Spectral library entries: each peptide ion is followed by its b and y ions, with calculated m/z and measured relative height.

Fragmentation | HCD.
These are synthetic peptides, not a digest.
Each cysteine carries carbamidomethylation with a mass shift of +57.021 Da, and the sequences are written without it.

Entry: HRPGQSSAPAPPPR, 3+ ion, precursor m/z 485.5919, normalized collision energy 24
1) 175.119: 1 "y1"
2) 233.642: 40 "y4 2+"
3) 269.161: 1 "y5 2+"
4) 272.172: 1 "y2"
5) 288.654: 2 "b5 2+"
6) 294.167: 11 "b2"
7) 317.687: 86 "y6 2+"
8) 332.170: 5 "b6 2+"
9) 353.206: 6 "y7 2+"
10) 369.224: 7 "y3"
11) 375.686: 26 "b7 2+"
12) 411.204: 99 "b8 2+"
13) 459.731: 15 "b9 2+"
14) 466.277: 71 "y4"
15) 495.249: 48 "b10 2+"
16) 537.314: 15 "y5"
17) 543.776: 3 "b11 2+"
18) 576.300: 3 "b5"
19) 581.304: 11 "y12 2+"
20) 634.367: 100 "y6"
21) 659.355: 2 "y13 2+"
22) 663.332: 1 "b6"
23) 705.404: 6 "y7"
24) 750.364: 6 "b7"
25) 792.436: 2 "y8"
26) 821.401: 66 "b8"
27) 879.468: 2 "y9"
28) 989.491: 5 "b10"

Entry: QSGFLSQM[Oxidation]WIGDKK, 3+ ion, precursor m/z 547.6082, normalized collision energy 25
1) 147.113: 10 "y1"
2) 216.098: 7 "b2"
3) 224.132: 3 "y4 2+"
4) 275.208: 19 "y2"
5) 280.674: 1 "y5 2+"
6) 373.713: 3 "y6 2+"
7) 390.235: 1 "y3"
8) 447.231: 3 "y7 2+"
9) 447.256: 15 "y4"
10) 511.260: 8 "y8 2+"
11) 533.272: 4 "b5"
12) 554.776: 100 "y9 2+"
13) 560.340: 11 "y5"
14) 611.318: 99 "y10 2+"
15) 684.853: 11 "y11 2+"
16) 713.363: 34 "y12 2+"
17) 746.420: 13 "y6"
18) 747.856: 3 "b13 2+"
19) 748.362: 5 "b7"
20) 756.879: 17 "y13 2+"
21) 893.455: 10 "y7"
22) 895.398: 2 "b8"
23) 1021.514: 2 "y8"
24) 1108.546: 2 "y9"

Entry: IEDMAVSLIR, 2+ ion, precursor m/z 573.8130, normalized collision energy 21
1) 175.119: 6 "y1"
2) 243.134: 56 "b2"
3) 288.203: 5 "y2"
4) 358.161: 22 "b3"
5) 401.287: 6 "y3"
6) 452.750: 1 "y8 2+"
7) 488.319: 35 "y4"
8) 489.201: 7 "b4"
9) 517.271: 2 "y9 2+"
10) 560.238: 15 "b5"
11) 587.388: 35 "y5"
12) 658.425: 32 "y6"
13) 659.307: 12 "b6"
14) 746.339: 1 "b7"
15) 789.465: 15 "y7"
16) 859.423: 1 "b8"
17) 904.492: 100 "y8"
18) 972.507: 2 "b9"
19) 1033.535: 17 "y9"

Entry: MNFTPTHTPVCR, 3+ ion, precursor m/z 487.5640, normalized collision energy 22
1) 175.119: 1 "y1"
2) 246.091: 37 "b2"
3) 266.139: 3 "y4 2+"
4) 316.663: 1 "y5 2+"
5) 385.192: 5 "y6 2+"
6) 393.159: 6 "b3"
7) 435.716: 4 "y7 2+"
8) 465.711: 4 "b8 2+"
9) 484.243: 94 "y8 2+"
10) 494.207: 4 "b4"
11) 531.271: 20 "y4"
12) 534.766: 41 "y9 2+"
13) 608.301: 100 "y10 2+"
14) 632.318: 11 "y5"
15) 665.322: 96 "y11 2+"
16) 769.377: 3 "y6"
17) 870.425: 1 "y7"
18) 967.478: 8 "y8"

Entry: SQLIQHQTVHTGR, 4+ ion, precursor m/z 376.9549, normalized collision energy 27
1) 175.119: 6 "y1"
2) 216.098: 52 "b2"
3) 232.140: 12 "y2"
4) 235.627: 29 "y4 2+"
5) 285.161: 3 "y5 2+"
6) 312.498: 10 "y8 3+"
7) 329.182: 6 "b3"
8) 333.188: 50 "y3"
9) 335.685: 7 "y6 2+"
10) 355.185: 5 "y9 3+"
11) 392.879: 40 "y10 3+"
12) 399.714: 11 "y7 2+"
13) 425.226: 4 "b11 3+"
14) 430.574: 46 "y11 3+"
15) 468.244: 100 "y8 2+"
16) 468.749: 46 "b8 2+"
17) 470.247: 66 "y4"
18) 532.273: 24 "y9 2+"
19) 569.315: 16 "y5"
20) 570.325: 3 "b5"
21) 588.815: 21 "y10 2+"
22) 670.363: 34 "y6"
23) 707.383: 2 "b6"
24) 798.422: 28 "y7"
25) 935.481: 4 "y8"
26) 936.490: 3 "b8"

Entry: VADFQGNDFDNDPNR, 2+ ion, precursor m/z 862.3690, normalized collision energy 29
1) 171.113: 20 "b2"
2) 175.119: 25 "y1"
3) 286.140: 64 "b3"
4) 386.215: 87 "y3"
5) 501.242: 11 "y4"
6) 561.267: 11 "b5"
7) 615.284: 20 "y5"
8) 730.311: 15 "y6"
9) 877.380: 32 "y7"
10) 992.407: 16 "y8"
11) 1106.450: 13 "y9"
12) 1163.471: 100 "y10"
13) 1291.530: 26 "y11"

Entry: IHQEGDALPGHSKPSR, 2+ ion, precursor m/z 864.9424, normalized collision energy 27
1) 251.150: 15 "b2"
2) 359.204: 8 "y3"
3) 379.209: 5 "b3"
4) 508.251: 4 "b4"
5) 574.331: 4 "y5"
6) 680.300: 8 "b6"
7) 739.871: 8 "y14 2+"
8) 751.337: 18 "b7"
9) 808.400: 10 "y15 2+"
10) 864.421: 100 "b8"
11) 1049.585: 9 "y10"
12) 1221.633: 6 "y12"
13) 1350.676: 6 "y13"
14) 1370.681: 3 "b13"
15) 1478.735: 9 "y14"

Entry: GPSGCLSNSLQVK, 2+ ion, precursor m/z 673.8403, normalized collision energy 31
1) 147.113: 58 "y1"
2) 155.081: 80 "b2"
3) 242.114: 48 "b3"
4) 246.181: 43 "y2"
5) 299.135: 26 "b4"
6) 374.240: 24 "y3"
7) 459.166: 15 "b5"
8) 487.324: 15 "y4"
9) 572.250: 19 "b6"
10) 574.356: 18 "y5"
11) 645.330: 37 "y12 2+"
12) 688.399: 26 "y6"
13) 775.431: 100 "y7"
14) 888.515: 59 "y8"
15) 1048.546: 33 "y9"
16) 1101.499: 9 "b11"
17) 1105.567: 62 "y10"
18) 1192.599: 51 "y11"
19) 1200.568: 8 "b12"

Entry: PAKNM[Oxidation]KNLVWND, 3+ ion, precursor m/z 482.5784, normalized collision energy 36
1) 134.045: 99 "y1"
2) 169.097: 53 "b2"
3) 248.088: 56 "y2"
4) 297.192: 20 "b3"
5) 343.686: 16 "b6 2+"
6) 400.708: 51 "b7 2+"
7) 457.250: 100 "b8 2+"
8) 506.784: 75 "b9 2+"
9) 558.270: 21 "b5"
10) 599.824: 12 "b10 2+"
11) 686.365: 24 "b6"
12) 800.408: 24 "b7"
13) 913.492: 18 "b8"
14) 1012.561: 12 "b9"

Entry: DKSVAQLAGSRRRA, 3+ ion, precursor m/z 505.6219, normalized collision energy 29
1) 244.129: 13 "b2"
2) 331.161: 5 "b3"
3) 430.230: 2 "b4"
4) 443.770: 1 "y8 2+"
5) 501.267: 1 "b5"
6) 507.799: 4 "y9 2+"
7) 543.318: 21 "y10 2+"
8) 592.852: 23 "y11 2+"
9) 635.355: 2 "b12 2+"
10) 636.368: 100 "y12 2+"

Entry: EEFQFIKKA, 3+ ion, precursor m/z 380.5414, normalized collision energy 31
1) 218.150: 94 "y2"
2) 230.168: 11 "y4 2+"
3) 303.702: 26 "y5 2+"
4) 346.245: 100 "y3"
5) 367.732: 16 "y6 2+"
6) 441.266: 20 "y7 2+"
7) 459.329: 30 "y4"
8) 606.397: 50 "y5"
9) 734.456: 10 "y6"

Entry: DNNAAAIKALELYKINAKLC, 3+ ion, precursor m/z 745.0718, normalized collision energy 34
1) 179.048: 100 "y1"
2) 230.077: 88 "b2"
3) 292.133: 40 "y2"
4) 344.120: 47 "b3"
5) 399.709: 1 "b8 2+"
6) 415.157: 36 "b4"
7) 420.228: 19 "y3"
8) 423.747: 13 "y7 2+"
9) 435.227: 1 "b9 2+"
10) 486.194: 8 "b5"
11) 491.265: 10 "y4"
12) 505.279: 5 "y8 2+"
13) 557.231: 11 "b6"
14) 561.821: 4 "y9 2+"
15) 605.308: 20 "y5"
16) 670.315: 4 "b7"
17) 682.884: 4 "y11 2+"
18) 718.392: 34 "y6"
19) 718.403: 34 "y12 2+"
20) 782.450: 10 "y13 2+"
21) 798.410: 1 "b8"
22) 814.954: 1 "b15 2+"
23) 838.992: 6 "y14 2+"
24) 846.487: 13 "y7"
25) 869.448: 4 "b9"
26) 871.975: 1 "b16 2+"
27) 874.511: 7 "y15 2+"
28) 907.494: 1 "b17 2+"
29) 910.029: 9 "y16 2+"
30) 945.548: 7 "y17 2+"
31) 971.541: 2 "b18 2+"
32) 982.532: 2 "b10"
33) 1002.569: 3 "y18 2+"
34) 1009.550: 8 "y8"
35) 1028.083: 1 "b19 2+"
36) 1111.574: 3 "b11"
37) 1122.634: 4 "y9"
38) 1224.658: 1 "b12"
39) 1251.677: 2 "y10"